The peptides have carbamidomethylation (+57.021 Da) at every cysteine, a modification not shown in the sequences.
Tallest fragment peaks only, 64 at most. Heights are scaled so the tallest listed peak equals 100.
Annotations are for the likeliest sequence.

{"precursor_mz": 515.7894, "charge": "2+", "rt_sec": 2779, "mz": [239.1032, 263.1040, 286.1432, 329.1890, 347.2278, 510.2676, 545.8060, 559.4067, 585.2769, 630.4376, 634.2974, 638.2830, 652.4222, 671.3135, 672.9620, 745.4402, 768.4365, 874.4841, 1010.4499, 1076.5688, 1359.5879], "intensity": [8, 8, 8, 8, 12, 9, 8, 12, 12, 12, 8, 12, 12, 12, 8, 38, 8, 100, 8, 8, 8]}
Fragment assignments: 347.2278 y_3 +SLK, 745.4402 y_7, 874.4841 y_8 +E, 286.1432 b_3 +GVE, 585.2769 b_6 +DAL
Call: GVEDALVSLK (confidence 90%)
PTMs: none | Mass error: -6.2 ppm | Intensity explained: 54% | Bonds covered: 4 of 9 | Protein: Glutamate receptor ionotropic, NMDA 2A (Grin2a, P35436) | Position in protein: 712-721 | Organism: Mus musculus | Neutral mass: 1029.564 Da

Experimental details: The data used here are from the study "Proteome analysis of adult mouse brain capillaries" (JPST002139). Organism(s): Mus musculus. The study sets up a method to isolate brain capillaries from a single mouse brain for proteomic analysis of the blood-brain barrier. This deposit holds the adult mouse data: brain capillary fractions and whole brain lysates, later compared with neonatal capillary fractions. The sample: time: adult. Proteins were digested with trypsin. The instrument was TripleTOF 5600.